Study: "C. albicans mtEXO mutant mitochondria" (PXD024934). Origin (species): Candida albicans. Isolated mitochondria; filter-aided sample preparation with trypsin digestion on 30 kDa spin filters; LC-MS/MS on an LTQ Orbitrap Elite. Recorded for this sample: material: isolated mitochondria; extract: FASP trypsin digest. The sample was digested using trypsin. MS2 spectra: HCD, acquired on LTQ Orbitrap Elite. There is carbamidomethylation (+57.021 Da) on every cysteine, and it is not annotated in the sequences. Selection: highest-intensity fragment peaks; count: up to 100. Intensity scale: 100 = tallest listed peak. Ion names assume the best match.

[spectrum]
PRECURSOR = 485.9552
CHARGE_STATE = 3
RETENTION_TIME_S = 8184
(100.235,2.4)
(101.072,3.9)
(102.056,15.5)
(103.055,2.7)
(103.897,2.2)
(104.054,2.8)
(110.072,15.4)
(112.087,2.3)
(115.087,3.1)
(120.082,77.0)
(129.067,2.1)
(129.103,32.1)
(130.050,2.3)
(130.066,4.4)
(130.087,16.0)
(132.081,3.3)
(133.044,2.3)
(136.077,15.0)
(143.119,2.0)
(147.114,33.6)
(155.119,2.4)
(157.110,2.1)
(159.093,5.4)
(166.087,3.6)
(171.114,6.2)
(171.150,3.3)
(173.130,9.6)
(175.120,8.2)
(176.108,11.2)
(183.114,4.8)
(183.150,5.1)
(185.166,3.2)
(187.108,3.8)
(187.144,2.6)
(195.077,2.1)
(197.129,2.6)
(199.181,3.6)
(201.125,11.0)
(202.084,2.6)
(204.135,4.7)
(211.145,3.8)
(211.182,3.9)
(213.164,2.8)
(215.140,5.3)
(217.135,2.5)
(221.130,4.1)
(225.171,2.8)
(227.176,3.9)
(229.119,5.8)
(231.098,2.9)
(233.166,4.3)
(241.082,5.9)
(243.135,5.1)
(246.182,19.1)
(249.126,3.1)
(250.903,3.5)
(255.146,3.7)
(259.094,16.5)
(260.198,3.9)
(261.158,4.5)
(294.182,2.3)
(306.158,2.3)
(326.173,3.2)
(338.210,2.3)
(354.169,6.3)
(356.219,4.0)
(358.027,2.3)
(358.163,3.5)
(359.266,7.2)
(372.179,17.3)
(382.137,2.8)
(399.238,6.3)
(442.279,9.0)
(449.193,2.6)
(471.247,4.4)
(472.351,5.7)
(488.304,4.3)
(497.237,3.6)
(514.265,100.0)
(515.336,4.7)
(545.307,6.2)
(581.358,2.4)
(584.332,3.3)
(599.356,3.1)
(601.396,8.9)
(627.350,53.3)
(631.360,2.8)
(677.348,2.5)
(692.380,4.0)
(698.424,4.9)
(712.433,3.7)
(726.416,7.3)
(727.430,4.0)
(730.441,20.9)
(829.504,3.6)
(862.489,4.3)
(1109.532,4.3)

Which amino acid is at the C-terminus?
Residue: lysine (K).

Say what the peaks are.
y_1 (147.114), y_2 (246.182), y_3 (359.266), y_4 (472.351), y_5 (601.396), y_6 (730.441), y_7 (829.504), b_3 (399.238), b_4 (514.265), b_5 (627.350), b_6 (726.416), y_1-H2O (129.103), y_1-NH3 (130.087), y_6-H2O (712.433), b_4-NH3 (497.237), b_4-NH3^2 (249.126), a_5 (599.356), a_6 (698.424), internal ELI-H2O (338.210), internal EEL-H2O (354.169), internal ELI (356.219), internal LED (358.163), internal EEL (372.179), internal LEDL (471.247), imm. E (102.056), imm. R-NH3 (112.087)

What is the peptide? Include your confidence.
  RLEDLVEELIVK, 99%